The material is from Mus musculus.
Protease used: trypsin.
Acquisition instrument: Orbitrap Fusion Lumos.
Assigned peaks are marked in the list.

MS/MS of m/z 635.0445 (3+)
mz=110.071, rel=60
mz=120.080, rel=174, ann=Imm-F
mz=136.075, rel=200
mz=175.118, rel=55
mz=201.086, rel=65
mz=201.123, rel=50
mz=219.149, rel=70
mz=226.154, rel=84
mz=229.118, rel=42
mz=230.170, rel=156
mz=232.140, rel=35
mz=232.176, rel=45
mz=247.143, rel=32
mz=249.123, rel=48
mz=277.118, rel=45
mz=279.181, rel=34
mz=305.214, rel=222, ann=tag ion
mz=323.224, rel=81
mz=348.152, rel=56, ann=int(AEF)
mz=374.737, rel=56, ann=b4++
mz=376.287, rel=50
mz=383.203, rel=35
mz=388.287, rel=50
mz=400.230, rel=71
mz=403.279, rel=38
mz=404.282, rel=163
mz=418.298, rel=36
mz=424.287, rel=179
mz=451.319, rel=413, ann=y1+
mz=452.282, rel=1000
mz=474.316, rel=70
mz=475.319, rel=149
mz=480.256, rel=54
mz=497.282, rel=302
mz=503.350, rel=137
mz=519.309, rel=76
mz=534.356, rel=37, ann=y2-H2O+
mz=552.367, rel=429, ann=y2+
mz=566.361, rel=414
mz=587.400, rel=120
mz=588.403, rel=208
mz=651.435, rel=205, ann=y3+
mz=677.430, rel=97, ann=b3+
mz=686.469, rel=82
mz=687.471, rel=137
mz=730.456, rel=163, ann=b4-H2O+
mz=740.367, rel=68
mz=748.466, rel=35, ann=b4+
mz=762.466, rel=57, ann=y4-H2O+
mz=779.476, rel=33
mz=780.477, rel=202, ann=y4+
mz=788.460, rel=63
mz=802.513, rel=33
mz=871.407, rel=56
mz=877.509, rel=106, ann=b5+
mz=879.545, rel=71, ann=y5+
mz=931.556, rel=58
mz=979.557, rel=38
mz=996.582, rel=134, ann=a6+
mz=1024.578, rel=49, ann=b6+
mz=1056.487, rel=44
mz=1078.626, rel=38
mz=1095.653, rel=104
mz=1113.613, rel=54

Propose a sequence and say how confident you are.
FPK[TMTpro]AEFVEVTK[TMTpro] (prob. 99%)

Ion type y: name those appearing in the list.
y1, y2, y3, y4 and y5.

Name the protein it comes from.
Albumin (ALB, P02769, Bos taurus), residues 246 to 256.

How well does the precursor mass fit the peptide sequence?
Theoretical m/z = 635.0443, thus error = +0.3 ppm.

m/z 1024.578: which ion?
Ion: b6+. m/z: 1024.578. Corresponds to the first 6 residues (FPKAEF), charge 1+.